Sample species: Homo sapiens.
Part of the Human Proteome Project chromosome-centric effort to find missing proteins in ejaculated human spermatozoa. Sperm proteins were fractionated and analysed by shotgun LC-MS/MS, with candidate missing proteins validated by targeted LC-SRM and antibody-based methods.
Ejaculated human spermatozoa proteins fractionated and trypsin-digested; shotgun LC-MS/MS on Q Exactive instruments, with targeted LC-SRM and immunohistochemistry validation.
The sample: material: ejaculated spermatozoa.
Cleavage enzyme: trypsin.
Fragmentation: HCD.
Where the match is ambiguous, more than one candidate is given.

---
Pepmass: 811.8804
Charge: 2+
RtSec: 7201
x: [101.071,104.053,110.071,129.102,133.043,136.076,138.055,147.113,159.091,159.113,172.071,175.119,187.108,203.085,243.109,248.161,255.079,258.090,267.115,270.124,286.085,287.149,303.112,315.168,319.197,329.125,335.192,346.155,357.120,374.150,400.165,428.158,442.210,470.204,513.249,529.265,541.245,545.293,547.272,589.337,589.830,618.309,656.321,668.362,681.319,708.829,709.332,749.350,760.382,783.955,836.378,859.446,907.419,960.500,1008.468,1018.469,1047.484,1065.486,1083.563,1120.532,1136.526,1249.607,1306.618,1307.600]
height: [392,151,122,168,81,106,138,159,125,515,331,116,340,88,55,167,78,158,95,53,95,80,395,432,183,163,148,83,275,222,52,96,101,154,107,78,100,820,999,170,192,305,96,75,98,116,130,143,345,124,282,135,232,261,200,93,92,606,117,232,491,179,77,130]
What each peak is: y1 +K at 147.113, y2 +T at 248.161, y3 +S at 335.192, y5 +PN[Deamidated] at 547.272, y6 +A at 618.309, y7 +M at 749.350, y8 +S at 836.378, y9 +A at 907.419, y10 +T at 1008.468, y11 +G at 1065.486, y12 +A at 1136.526, y13 +L at 1249.607, b2 +GN at 172.071, b3 +M at 303.112, b4 +A at 374.150, y1-H2O at 129.102, y5-H2O at 529.265, y11-H2O at 1047.484, b3-NH3 at 286.085, b4-NH3 at 357.120, b5-NH3 at 470.204, b6-NH3 at 541.245, a4 at 346.155, internal-MA at 203.085, immonium M at 104.053
Top candidate: GNMALAGTASMAPN[Deamidated]STK (99%)
Mods: deamidation on N14
Elemental formula: C65H111N19O25S2
Theoretical neutral mass: 1621.7440 Da
From protein: Golgi-associated RAB2 interactor protein 4 (GARIN4, Q8IYT1)
Protein positions: 325-341
Residues the ladder does not order: G1-N2, P13-N14